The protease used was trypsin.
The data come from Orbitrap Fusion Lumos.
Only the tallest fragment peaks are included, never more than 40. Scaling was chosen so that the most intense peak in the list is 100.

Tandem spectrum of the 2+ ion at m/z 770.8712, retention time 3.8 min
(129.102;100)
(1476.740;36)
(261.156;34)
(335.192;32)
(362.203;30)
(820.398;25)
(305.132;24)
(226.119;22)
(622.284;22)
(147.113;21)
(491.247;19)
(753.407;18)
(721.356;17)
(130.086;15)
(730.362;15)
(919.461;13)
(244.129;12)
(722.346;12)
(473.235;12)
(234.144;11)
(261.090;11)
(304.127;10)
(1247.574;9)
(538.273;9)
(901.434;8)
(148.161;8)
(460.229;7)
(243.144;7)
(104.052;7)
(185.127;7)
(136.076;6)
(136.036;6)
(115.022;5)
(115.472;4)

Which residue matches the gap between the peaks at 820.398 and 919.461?
For a gap of 99.063, the match is valine (V), with residue mass 99.068.

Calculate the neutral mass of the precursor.
Applying (m/z − 1.00728) × 2 yields 1539.728 Da.

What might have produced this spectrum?
KTETM(ox)NVVMETNK
Reliability: 99%
Next best: nothing close

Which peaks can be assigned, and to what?
y1: 147.113
y2: 261.156
y3: 362.203
y4: 491.247
y5: 622.284
y6: 721.356
b7: 820.398
b8: 919.461
b8++: 460.229
y1-H2O: 129.102
y1-NH3: 130.086
y2-H2O: 243.144
y2-NH3: 244.129
y4-H2O: 473.235
b8-H2O: 901.434
int ME: 261.090
immonium M: 104.052

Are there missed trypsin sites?
1 skipped, after K1.

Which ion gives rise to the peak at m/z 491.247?
The peak at m/z 491.247 belongs to y4, i.e. the last 4 residues (ETNK), charge 1+.

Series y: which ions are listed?
y1, y2, y3, y4, y5 and y6.